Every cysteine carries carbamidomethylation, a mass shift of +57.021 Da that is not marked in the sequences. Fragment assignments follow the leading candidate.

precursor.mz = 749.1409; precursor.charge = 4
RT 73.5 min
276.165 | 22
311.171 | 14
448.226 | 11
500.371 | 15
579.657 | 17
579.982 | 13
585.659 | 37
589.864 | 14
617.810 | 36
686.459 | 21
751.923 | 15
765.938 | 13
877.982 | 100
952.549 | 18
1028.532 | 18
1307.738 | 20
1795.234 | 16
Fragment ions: y6 = 686.459, y8 +EH = 952.549, y11 +NLQ = 1307.738, y16^2 = 877.982, y16^3 = 585.659, b3-H2O = 311.171, PGVGH internal = 448.226
Ranking:
1. LTNGM[Oxidation]EVTTYIPGVGHNLQEHSIVLVR: 60%
2. anything else: 40%
Measured neutral mass: 2992.534 Da

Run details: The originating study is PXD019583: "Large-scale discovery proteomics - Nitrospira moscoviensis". The sample under study is from Nitrospira moscoviensis. Sample conditions: run type: fraction series; strain: M-1; genome: NZ_CP011801.1; material: cells; medium: NOB mineral salts medium with nitrite; setting: membrane bioreactor, steady state; extract: soluble protein fraction, high pH reversed-phase fractionated; fraction: high pH fraction 7. Protease for the digest: trypsin. The data come from Q Exactive.